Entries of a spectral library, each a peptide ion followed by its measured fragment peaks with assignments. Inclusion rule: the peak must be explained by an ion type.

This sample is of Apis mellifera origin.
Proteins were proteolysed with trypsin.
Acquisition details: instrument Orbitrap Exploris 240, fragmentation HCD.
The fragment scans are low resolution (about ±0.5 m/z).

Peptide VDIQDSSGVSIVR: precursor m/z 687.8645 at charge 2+
[175.2,0.364] "y_1"
[215.2,0.498] "b_2"
[274.2,0.140] "y_2"
[328.2,0.182] "b_3"
[439.3,0.413] "b_4-NH3"
[456.2,0.118] "b_4"
[474.4,0.357] "y_4"
[475.3,0.113] "y_4 iso1"
[573.4,0.147] "y_5"
[630.5,0.329] "y_6"
[631.5,0.129] "y_6 iso1"
[717.6,0.370] "y_7"
[718.5,0.117] "y_7 iso1"
[804.5,0.773] "y_8"
[805.6,0.257] "y_8 iso1"
[919.6,1.000] "y_9"
[920.6,0.384] "y_9 iso1"
[1030.6,0.248] "y_10-NH3"
[1047.6,0.493] "y_10"
[1048.6,0.364] "y_10 iso1"
Reliability: very high